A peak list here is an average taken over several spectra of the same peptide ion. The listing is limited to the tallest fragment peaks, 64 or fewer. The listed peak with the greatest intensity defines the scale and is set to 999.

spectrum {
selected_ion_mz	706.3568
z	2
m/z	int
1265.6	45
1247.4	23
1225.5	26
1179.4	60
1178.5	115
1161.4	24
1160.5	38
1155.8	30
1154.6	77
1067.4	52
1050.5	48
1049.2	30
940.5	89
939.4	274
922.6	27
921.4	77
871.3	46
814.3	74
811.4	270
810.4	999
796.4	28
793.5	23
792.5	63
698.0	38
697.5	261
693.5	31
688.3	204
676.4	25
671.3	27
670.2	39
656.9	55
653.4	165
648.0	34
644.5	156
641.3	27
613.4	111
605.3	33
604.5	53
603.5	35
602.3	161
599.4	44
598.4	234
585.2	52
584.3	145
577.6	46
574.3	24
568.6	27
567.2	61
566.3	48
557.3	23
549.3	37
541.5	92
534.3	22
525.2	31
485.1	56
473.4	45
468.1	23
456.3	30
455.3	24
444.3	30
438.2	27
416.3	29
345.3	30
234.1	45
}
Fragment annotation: y2 +SK 234.1; y4 +PI 444.3; y5 +P 541.5; y6 +G 598.4; y8 +PD 810.4; y9 +E 939.4; y10 +Q 1067.4; y10++ 534.3; y11 +S 1154.6; y12 +A 1225.5; y12++ 613.4; y13++ +S 656.9; b4 345.3; b5 +Q 473.4; b6 +E 602.3; b8 +PD 814.3; b9 +G 871.3; b12 +PPI 1178.5; b13 +S 1265.6; y8-H2O 792.5; y9-H2O 921.4; y10-NH3 1050.5; b5-H2O 455.3; b5-NH3 456.3; b6-H2O 584.3; b8-H2O 796.4; b12-H2O 1160.5; a6 574.3; precursor-H2O++ 697.5; y6 iso1 599.4; y8 iso1 811.4; y9-H2O iso1 922.6; y9 iso1 940.5; b12 iso1 1179.4
Putative IDs: {"VSASQEPDGPPISK": 0.99}
Formula: C60H98N16O23; Share of listed intensity explained: 72%; From protein: Vacuolar transporter chaperone complex subunit 2 (vtc2, O13718); Species: Schizosaccharomyces pombe; Residues whose order the peaks leave open: P7-D8, P11-I12

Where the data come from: The biological material was derived from Schizosaccharomyces pombe. Method used for fragmentation: CID. Expect fragment mass errors of up to 0.5 m/z.